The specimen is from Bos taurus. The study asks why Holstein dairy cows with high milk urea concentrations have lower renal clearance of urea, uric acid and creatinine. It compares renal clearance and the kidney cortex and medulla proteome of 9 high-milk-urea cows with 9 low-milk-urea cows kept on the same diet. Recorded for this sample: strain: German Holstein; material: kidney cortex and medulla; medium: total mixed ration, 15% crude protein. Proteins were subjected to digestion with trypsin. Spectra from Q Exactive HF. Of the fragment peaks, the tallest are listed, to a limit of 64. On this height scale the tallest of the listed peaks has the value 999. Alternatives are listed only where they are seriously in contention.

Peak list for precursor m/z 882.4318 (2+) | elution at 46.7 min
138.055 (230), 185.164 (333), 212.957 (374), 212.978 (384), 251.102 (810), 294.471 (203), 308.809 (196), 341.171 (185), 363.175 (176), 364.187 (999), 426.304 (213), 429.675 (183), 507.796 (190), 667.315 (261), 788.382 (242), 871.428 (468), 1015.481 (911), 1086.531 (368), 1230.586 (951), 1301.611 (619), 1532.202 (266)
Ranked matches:
#1 SYIVAGSAGSPSVSYYR, strong, 90%
Mods: none; Calculated mass: 1762.8526 Da; Intensity explained: 63%; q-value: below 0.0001; From protein: Phosphoinositide 3-kinase regulatory subunit 4 (PIK3R4, A6QLW1); Residues: 1276-1292; Species: Bos taurus; Precursor neutral mass: 1762.849 Da
Fragment annotation: b2+ = 251.10 | b3+ = 364.19 | b9-H2O+ = 788.38 | y7+ = 871.43 | y9+ = 1015.48 | y10+ = 1086.53 | y12+ = 1230.59 | y13+ = 1301.61